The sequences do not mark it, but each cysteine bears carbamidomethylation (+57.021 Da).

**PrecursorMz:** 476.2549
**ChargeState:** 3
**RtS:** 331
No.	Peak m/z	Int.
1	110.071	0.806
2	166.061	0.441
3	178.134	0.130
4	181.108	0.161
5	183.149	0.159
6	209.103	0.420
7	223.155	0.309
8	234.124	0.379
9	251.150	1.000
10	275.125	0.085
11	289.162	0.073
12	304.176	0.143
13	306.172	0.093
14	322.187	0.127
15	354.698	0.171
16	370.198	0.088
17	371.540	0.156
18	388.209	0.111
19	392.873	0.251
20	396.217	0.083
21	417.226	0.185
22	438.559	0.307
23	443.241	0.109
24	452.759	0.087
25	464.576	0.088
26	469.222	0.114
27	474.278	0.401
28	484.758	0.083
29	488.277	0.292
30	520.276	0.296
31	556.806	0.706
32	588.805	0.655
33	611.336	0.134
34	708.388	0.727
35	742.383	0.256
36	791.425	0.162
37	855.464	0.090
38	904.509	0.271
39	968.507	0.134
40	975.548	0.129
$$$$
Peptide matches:
  LHHALM[+15.9949]PHGKGGR (0.99)
Elemental formula: C61H99N23O15S; Monoisotopic mass: 1425.7412 Da; Precursor error: +1.2 ppm; Backbone bonds with an ion: 8 of 12; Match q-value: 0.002; Taxon: Homo sapiens; Precursor neutral mass: 1425.743 Da; Peptide ends: one end was not made by the enzyme; Order not fixed by the main ion series: L5-M6, G9-K10, G11-R13
Ion assignments: 251.150 -> b2, 110.071 -> imm H, 708.388 -> y7, 556.806 -> y11-64^2+, 588.805 -> y11^2+, 209.103 -> int(HA), 474.278 -> y5, 223.155 -> a2, 438.559 -> y12^3+, 520.276 -> y10^2+, 488.277 -> y10-64^2+, 904.509 -> y9-64, 392.873 -> y11^3+, 354.698 -> y7^2+, 791.425 -> y8-64, 181.108 -> int(HA-28), 968.507 -> y9, 611.336 -> y6, 975.548 -> y10-64, 322.187 -> int(HAL), 469.222 -> int(HALM[+15.9949]), 388.209 -> b3, 306.172 -> y6^2+, 370.198 -> b3-18, 452.759 -> y9-64^2+, 275.125 -> int(HH), 484.758 -> y9^2+, 289.162 -> y3

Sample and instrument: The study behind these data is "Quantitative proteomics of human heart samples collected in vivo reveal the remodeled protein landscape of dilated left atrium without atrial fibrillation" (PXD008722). Material from Homo sapiens was analysed. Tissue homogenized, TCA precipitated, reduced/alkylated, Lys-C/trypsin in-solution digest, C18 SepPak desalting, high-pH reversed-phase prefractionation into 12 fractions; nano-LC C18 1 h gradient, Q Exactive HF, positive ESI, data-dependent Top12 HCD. Sample details: material: right atrium biopsy; clinical group: mitral valve regurgitation; fraction: 5. The sample was digested using trypsin. Precursor fragmentation: HCD.